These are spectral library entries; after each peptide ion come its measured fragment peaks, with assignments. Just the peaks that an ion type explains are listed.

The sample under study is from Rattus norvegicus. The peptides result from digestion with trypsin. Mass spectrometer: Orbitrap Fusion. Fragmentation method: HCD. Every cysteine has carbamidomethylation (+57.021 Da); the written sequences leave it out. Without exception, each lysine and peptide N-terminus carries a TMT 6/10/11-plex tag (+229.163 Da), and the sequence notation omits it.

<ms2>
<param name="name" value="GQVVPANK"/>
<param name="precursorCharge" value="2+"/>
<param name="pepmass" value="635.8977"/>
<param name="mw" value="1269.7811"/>
<mz>141.102 169.097 186.087 230.170 259.197 283.140 287.192 329.708 376.276 387.256 415.250 473.292 486.324 490.319 497.293 514.319 561.356 585.393 596.359 613.387 627.384 640.399 641.383 658.409 710.442 753.482 757.477 781.477 856.545 895.520 984.605</mz>
<intensity>20 19 17 541 36 35 183 17 175 221 699 26 438 160 12 747 98 155 24 547 23 30 28 999 20 23 181 40 29 24 15</intensity>
<assignment>"PA-CO internal" "PA internal" "AN internal" "whole tag" "a1" "PAN internal" "b1" "y4++" "y1" "a2" "b2" "y2-NH3" "a3" "y2" "b3-NH3" "b3" "y3" "a4" "b4-NH3" "b4" "prec-NH3++" "y4-H2O" "y4-NH3" "y4" "b5" "a6" "y5" "b6" "y6" "b7" "y7"</assignment>
</ms2>
Match confidence: secure, 99%